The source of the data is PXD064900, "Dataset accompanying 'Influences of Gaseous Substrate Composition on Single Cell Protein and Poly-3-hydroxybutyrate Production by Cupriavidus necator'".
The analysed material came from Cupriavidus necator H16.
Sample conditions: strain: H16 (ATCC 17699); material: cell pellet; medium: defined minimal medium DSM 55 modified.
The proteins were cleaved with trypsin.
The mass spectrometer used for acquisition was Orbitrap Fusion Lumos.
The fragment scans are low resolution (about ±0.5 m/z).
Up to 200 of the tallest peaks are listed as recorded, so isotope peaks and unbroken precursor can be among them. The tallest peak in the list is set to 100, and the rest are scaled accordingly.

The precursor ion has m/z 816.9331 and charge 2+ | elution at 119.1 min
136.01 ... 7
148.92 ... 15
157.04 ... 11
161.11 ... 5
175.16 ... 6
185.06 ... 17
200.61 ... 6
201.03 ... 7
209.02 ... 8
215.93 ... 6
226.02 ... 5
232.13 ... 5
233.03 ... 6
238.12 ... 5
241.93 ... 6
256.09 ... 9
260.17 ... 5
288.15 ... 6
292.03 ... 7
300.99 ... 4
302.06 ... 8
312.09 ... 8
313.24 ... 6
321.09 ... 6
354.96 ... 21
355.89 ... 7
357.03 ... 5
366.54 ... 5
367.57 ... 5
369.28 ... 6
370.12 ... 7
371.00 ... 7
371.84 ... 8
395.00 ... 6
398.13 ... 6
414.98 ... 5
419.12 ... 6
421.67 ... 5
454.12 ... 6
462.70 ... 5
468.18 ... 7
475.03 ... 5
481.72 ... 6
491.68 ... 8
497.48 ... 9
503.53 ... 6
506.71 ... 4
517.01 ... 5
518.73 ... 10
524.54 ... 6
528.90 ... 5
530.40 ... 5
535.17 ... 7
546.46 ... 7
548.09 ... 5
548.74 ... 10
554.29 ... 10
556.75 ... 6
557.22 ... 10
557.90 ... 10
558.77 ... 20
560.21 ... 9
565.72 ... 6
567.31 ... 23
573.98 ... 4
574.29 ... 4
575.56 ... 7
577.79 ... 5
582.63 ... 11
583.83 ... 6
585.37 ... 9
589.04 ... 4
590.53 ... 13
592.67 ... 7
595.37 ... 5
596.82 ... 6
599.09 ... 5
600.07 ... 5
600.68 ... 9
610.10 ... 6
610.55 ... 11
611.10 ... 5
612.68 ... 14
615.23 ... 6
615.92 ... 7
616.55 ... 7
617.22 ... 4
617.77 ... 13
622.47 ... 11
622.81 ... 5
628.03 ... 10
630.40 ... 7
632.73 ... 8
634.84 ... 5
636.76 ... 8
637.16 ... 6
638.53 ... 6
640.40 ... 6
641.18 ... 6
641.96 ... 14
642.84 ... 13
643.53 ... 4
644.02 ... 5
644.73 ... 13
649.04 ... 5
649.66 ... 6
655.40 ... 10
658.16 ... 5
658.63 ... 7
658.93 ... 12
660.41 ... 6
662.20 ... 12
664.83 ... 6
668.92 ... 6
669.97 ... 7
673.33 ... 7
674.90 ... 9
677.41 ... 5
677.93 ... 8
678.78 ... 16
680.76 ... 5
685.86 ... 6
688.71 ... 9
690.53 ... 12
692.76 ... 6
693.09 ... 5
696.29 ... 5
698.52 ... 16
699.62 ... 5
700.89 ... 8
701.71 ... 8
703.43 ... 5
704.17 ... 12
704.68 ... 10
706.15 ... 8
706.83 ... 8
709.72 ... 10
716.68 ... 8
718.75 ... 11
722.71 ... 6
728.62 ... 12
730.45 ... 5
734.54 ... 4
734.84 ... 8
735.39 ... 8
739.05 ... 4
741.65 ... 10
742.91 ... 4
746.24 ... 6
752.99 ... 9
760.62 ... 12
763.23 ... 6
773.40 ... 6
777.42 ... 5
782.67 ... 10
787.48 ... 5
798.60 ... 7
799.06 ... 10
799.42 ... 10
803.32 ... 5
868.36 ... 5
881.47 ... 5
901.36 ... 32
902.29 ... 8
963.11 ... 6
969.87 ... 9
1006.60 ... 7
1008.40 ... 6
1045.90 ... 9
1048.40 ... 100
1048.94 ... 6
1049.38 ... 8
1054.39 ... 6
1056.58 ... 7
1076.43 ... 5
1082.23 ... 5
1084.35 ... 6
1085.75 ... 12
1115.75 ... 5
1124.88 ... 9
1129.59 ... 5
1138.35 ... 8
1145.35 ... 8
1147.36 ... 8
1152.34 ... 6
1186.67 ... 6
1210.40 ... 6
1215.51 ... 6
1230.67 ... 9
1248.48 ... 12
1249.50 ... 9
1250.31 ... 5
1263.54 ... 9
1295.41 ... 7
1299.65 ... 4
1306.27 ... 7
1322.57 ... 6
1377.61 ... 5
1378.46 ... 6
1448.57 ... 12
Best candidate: ALAETVFGDEQAIIR
Posterior probability: 99%
Modified residues: none
Share of listed intensity explained: 15%
Protein match: ATP-dependent Clp protease ATP-binding subunit (clpC2, Q0K1F3)
Residues: 644-658
Taxon: Cupriavidus necator
Observed mass: 1631.852 Da
Identified fragments: [(157.04, "a2 or y1-H2O"), (185.06, "b2"), (238.12, "b3-H2O"), (256.09, "b3"), (288.15, "y2"), (468.18, "b5-H2O"), (557.22, "a6"), (901.36, "y8"), (902.29, "y8 isotope"), (1048.40, "y9"), (1147.36, "y10"), (1248.48, "y11"), (1249.50, "y11 isotope"), (1377.61, "y12"), (1448.57, "y13")]